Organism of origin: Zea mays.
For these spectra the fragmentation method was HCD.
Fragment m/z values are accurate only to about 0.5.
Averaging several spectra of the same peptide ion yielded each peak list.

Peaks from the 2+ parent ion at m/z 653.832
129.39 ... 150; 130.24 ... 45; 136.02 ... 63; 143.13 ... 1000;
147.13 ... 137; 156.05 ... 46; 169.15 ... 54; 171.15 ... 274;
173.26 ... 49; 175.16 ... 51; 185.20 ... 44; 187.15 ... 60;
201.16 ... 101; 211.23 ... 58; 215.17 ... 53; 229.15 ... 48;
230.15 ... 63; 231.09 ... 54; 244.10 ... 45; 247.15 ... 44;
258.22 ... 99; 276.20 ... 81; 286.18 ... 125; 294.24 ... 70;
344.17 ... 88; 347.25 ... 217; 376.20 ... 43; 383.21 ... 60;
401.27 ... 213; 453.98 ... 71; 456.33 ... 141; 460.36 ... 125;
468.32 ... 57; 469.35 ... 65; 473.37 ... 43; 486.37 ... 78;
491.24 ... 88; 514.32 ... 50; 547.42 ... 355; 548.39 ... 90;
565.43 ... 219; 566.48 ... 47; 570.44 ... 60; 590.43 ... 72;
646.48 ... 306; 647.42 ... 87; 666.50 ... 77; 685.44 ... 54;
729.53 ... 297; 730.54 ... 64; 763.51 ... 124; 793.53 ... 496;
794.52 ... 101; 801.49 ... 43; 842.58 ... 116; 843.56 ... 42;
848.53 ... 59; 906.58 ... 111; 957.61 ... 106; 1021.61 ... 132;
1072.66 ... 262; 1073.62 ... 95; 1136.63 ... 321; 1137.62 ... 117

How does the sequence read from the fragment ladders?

The precursor, m/z 653.832 with charge state 2+, has neutral mass 1305.649 Da.

Starting from water plus a proton (19.018), the y series reads from the C-terminus:
y1 147.13: +128.11 = K/Q
y2 276.20: +129.07 = E
y3 347.25: +71.05 = A
y4 460.36: +113.11 = L/I
y5 547.42: +87.06 = S
y6 646.48: +99.06 = V
y7 793.53: +147.05 = tentatively F, or M(+15.99)
y8 906.58: +113.05 = L/I
y9 1021.61: +115.03 = D
y10 1136.63: +115.02 = D
Remainder from the last y ion to MH+: 170.03 = maybe A + V, or G + L/I; order not shown

Stepping through the b ions from the N-terminus, beginning from a proton (1.007):
b2 171.15: +170.14 = maybe A + V, or G + L/I; order not shown
b3 286.18: +115.03 = D
b4 401.27: +115.09 = D
b5 514.32: +113.05 = L/I

What the steps support is <gap 170.14>DDL<gap 147.05>VSLAE(K/Q); they leave the rest open. L stands for leucine or isoleucine, which have the same mass.

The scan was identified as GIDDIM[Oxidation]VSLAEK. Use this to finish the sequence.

- GI: calculated 170.106, observed 170.14
- M[Oxidation]: calculated 147.035, observed 147.05
Total: 1305.649 Da calculated, 1305.649 Da from the precursor.

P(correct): 99%
Assignments:
147.13,y1 +K
276.20,y2 +E
347.25,y3 +A
460.36,y4 +L
547.42,y5 +S
646.48,y6 +V
793.53,y7 +M[Oxidation]
906.58,y8 +I
453.98,y8^2
1021.61,y9 +D
1136.63,y10 +D
171.15,b2 +GI
286.18,b3 +D
401.27,b4 +D
514.32,b5 +I
383.21,b4-H2O
143.13,a2
486.37,a5
258.22,a3 or y2-H2O
548.39,y5+i
647.42,y6+i
794.52,y7+i
1137.62,y10+i